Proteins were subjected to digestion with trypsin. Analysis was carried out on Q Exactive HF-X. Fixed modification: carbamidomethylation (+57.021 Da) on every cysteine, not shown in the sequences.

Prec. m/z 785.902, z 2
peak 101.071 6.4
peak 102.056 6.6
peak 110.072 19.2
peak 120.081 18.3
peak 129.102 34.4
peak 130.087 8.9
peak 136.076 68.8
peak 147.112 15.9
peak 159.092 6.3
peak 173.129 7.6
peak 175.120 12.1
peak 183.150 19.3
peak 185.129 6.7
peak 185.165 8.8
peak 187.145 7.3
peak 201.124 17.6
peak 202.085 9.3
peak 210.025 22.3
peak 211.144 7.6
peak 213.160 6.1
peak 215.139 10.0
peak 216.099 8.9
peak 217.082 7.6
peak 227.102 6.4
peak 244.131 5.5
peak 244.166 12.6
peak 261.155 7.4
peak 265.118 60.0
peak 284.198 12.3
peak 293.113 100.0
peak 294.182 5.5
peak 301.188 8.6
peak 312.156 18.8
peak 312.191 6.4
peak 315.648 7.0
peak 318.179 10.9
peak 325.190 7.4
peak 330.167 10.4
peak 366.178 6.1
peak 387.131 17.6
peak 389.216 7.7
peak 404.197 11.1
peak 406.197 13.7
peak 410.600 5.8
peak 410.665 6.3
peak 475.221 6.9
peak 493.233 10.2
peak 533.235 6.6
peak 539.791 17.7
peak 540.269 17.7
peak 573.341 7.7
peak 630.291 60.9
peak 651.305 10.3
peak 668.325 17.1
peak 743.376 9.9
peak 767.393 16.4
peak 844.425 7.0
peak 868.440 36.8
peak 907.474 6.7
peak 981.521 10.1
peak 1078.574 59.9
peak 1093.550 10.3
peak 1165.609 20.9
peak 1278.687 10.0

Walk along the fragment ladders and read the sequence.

With a charge of 2+, the precursor at m/z 785.902 amounts to 1569.789 Da as a neutral molecule.

y ladder, starting at 19.018 for water plus a proton, read from the C-terminus:
y1 147.112: +128.094 = K
y(n) 540.269: +393.157 = an open gap
y(n) 668.325: +128.056 = Q
y(n) 767.393: +99.068 = V
y(n) 868.440: +101.047 = T
y(n) 981.521: +113.081 = L/I
y(n) 1078.574: +97.053 = P
y(n) 1165.609: +87.035 = S
y(n) 1278.687: +113.078 = L/I
From: last y ion; to: whole peptide (MH+); difference: 292.11 = perhaps E + Y (order unknown)

b ions in order from the N-terminus, measured from a proton (1.007):
b2 293.113: +292.106 = perhaps E + Y (order unknown)
b3 406.197: +113.084 = L/I
b4 493.233: +87.036 = S

What the steps support is <292.106>LSPLTVQ<393.157>K; they leave the rest open. Mass does not tell L from I, so L stands for either.

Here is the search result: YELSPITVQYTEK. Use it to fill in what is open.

292.106: YE, 292.106 by calculation
393.157: YTE, 393.154 by calculation
Its calculated mass is 1569.793 Da, and the precursor gives 1569.789.

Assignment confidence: almost certain
Explained peaks:
| m/z | ion |
|---|---|
| 101.071 | immonium Q |
| 102.056 | immonium E |
| 129.102 | y1-H2O |
| 130.087 | y1-NH3 |
| 136.076 | immonium Y |
| 147.112 | y1 |
| 173.129 | int. LS-CO |
| 183.150 | int. PI-CO |
| 187.145 | int. IT-CO |
| 201.124 | int. LS |
| 211.144 | int. PI |
| 215.139 | int. IT |
| 265.118 | a2 |
| 293.113 | b2 |
| 294.182 | int. PIT-H2O |
| 312.156 | int. ELS-H2O |
| 312.191 | int. PIT |
| 330.167 | int. ELS |
| 406.197 | b3 |
| 475.221 | b4-H2O |
| 493.233 | b4 |
| 539.791 | y9(2+) |
| 540.269 | y4 |
| 651.305 | y5-NH3 |
| 668.325 | y5 |
| 767.393 | y6 |
| 868.440 | y7 |
| 981.521 | y8 |
| 1078.574 | y9 |
| 1165.609 | y10 |
| 1278.687 | y11 |